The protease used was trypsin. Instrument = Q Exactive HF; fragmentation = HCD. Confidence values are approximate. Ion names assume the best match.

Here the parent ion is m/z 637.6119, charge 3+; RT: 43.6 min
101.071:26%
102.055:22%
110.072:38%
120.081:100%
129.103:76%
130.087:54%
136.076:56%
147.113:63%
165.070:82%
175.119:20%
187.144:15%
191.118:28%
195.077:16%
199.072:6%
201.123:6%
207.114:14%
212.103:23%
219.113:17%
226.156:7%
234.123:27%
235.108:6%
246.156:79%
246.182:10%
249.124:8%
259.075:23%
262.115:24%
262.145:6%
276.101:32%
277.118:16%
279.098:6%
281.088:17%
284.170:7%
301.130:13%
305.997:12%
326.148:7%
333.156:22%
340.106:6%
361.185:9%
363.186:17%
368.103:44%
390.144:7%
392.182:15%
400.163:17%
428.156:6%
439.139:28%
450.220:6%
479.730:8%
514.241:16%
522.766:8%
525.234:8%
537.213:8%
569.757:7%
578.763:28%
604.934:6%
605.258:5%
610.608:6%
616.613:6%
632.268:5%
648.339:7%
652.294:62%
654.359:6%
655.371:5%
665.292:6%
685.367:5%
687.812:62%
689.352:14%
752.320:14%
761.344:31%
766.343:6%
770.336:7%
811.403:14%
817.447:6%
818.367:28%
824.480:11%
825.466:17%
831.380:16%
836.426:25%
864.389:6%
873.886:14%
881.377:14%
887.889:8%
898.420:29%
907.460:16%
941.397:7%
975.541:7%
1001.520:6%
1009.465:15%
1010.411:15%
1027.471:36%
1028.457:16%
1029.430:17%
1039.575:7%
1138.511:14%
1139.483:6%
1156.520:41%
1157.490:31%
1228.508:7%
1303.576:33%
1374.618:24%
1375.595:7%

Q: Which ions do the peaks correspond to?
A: y1 = 147.11, y3 = 363.19, y5 = 648.34, y6 = 811.40, y7 = 898.42, y8 = 1027.47, y8^2+ = 514.24, y9 = 1156.52, y9^2+ = 578.76, y10 = 1303.58, y10^2+ = 652.29, y11 = 1374.62, y11^2+ = 687.81, y12^2+ = 761.34, y13^2+ = 818.37, b2 = 276.10, b3 = 390.14, b4 = 537.21, y1-18 = 129.10, y1-17 = 130.09, y8-18 = 1009.47, y9-18 = 1138.51, y9-17 = 1139.48, y9-18^2+ = 569.76, y14-17^2+ = 873.89, b2-64 = 212.10, b2-17 = 259.08, b3-64 = 326.15, int. FA-28 = 191.12, int. FA = 219.11, int. FE-28 = 249.12, int. FE = 277.12, int. NFA = 333.16, imm. Q = 101.07, imm. E = 102.06, imm. F = 120.08, imm. Y = 136.08

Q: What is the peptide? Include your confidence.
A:
1. M[Oxidation]QNFAFEESYRETDK | near certain

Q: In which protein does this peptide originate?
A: Anaerobic ribonucleoside triphosphate reductase (nrdD, Q18CJ6), residues 318 to 332.

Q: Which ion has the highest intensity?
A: mz=120.081; ion=imm. F; description=the immonium ion of phenylalanine